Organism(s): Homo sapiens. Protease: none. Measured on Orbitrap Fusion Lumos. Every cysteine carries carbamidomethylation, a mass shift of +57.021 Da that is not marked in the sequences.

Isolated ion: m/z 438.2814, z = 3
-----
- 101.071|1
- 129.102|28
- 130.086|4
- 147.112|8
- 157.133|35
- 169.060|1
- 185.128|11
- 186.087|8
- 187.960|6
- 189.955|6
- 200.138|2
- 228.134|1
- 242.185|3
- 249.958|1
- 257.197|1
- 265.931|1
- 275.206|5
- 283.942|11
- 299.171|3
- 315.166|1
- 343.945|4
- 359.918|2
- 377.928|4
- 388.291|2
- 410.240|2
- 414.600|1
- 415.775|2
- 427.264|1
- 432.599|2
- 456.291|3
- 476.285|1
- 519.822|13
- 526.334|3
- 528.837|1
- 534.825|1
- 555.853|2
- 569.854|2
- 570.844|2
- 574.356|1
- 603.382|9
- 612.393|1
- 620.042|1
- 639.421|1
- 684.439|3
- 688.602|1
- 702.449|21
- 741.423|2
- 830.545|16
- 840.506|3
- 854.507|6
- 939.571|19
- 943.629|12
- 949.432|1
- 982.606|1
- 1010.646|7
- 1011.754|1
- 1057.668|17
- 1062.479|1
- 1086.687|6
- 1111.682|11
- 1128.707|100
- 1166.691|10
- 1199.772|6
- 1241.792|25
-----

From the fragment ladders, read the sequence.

The precursor ion at m/z 438.2814 carries charge 3+, so its neutral mass is 1311.822 Da.

y ladder (C-terminus first), start = water + proton (19.018):
y1 147.112: +128.094 = K
y2 275.206: +128.094 = K
y3 388.291: +113.085 = L/I
y5 603.382: +215.091 = a gap that may be N + T, or Q + S (this step gives no order)
y6 702.449: +99.067 = V
y7 830.545: +128.096 = K
y8 943.629: +113.084 = L/I
y9 1057.668: +114.039 = N
y10 1128.707: +71.039 = A
y11 1241.792: +113.085 = L/I
The last y ion falls 71.04 short of MH+, which corresponds to A

Sequence with mass gaps: ALANLKV(215.091 Da)LKK. Leu and Ile weigh the same, so both are written L.

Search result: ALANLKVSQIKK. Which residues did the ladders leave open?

215.091 Da is SQ, whose residues add up to 215.091.
Total: 1311.824 Da calculated, 1311.822 Da from the precursor.

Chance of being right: 0.99
Ion assignments: imm Q at 101.07, y1-H2O+ at 129.10, y1-NH3+ at 130.09, y1+ at 147.11, a2+ at 157.13, b2+ at 185.13, internal AN at 186.09, internal NL-CO at 200.14, internal NL at 228.13, internal LK at 242.19, y2-H2O+ at 257.20, y2+ at 275.21, internal LAN at 299.17, internal VSQ at 315.17, y3+ at 388.29, y11+++ at 414.60, y7++ at 415.78, internal ANLK at 427.26, b10++ at 519.82, y10-H2O++ at 555.85, y5+ at 603.38, y11-H2O++ at 612.39, y6-H2O+ at 684.44, y6+ at 702.45, y7+ at 830.55, y8+ at 943.63, y9+ at 1057.67, y10-NH3+ at 1111.68, y10+ at 1128.71, y11+ at 1241.79